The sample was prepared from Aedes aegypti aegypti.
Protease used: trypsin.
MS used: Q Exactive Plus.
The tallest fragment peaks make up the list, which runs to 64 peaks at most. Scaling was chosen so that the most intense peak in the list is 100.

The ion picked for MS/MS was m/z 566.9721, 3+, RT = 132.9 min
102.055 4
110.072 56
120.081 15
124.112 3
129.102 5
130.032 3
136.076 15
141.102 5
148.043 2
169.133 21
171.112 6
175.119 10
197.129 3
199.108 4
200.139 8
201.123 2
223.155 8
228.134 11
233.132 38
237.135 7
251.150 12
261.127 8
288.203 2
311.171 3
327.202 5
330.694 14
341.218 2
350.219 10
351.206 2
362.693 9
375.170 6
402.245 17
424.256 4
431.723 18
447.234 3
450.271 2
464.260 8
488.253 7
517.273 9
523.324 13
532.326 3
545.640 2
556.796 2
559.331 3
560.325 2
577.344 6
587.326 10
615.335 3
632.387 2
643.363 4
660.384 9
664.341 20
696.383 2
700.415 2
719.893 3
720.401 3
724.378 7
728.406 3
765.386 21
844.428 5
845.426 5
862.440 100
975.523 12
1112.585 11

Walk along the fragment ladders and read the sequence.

Charge 3+ and m/z 566.9721 put the neutral mass of the precursor at 1697.894 Da.

y ions read from the C-terminal end; the starting point is water plus a proton (19.018):
y1 175.119: +156.101 = R
y2 288.203: +113.084 = L/I
y3 402.245: +114.042 = N
y4 517.273: +115.028 = D
y5 664.341: +147.068 = F
y6 765.386: +101.045 = T
y7 862.440: +97.054 = P
y8 975.523: +113.083 = L/I
y9 1112.585: +137.062 = H
Remaining mass between the last y ion and MH+: 586.32 = a gap of unknown composition

b fragments, read from the N-terminus, starting with one proton (1.007):
b2 261.127: +260.120 = maybe L/I + M(+15.99), or P + Y; order not shown
b3 375.170: +114.043 = N
b4 488.253: +113.083 = L/I
b5 587.326: +99.073 = V
b6 724.378: +137.052 = H

That gives [260.120]NLVHLPTFDNLR; these steps do not settle the rest. Leu and Ile weigh the same, so both are written L.

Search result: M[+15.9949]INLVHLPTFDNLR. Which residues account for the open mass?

The gap of 260.120 is M[+15.9949]I, calculated 260.119.
The whole peptide comes to 1697.892 Da, against 1697.894 measured.

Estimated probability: 0.99
Explained peaks:
y7 862.44
immonium H 110.07
a2 233.13
y6 765.39
y5 664.34
y7^2 431.72
y3 402.25
immonium F 120.08
b5-64 523.32
y8 975.52
HL internal 251.15
y9 1112.59
IN internal 228.13
y1 175.12
LVH internal 350.22
b5 587.33
y4 517.27
b6-64 660.38
b6^2 362.69
NLVH internal 464.26
HL-28 internal 223.16
IN-28 internal 200.14
b2 261.13
b4 488.25
VH internal 237.14
b6 724.38
b3 375.17
PT-28 internal 171.11
y7-18 iso1 845.43
y7-18 844.43
NLV internal 327.20
PT internal 199.11
b4-64 424.26
y12^2 iso1 720.40
a5 559.33
y12^2 719.89
b2-64 197.13
b3-64 311.17
y9^2 556.80
INL internal 341.22
parent-64^3 545.64
y2 288.20
a6 696.38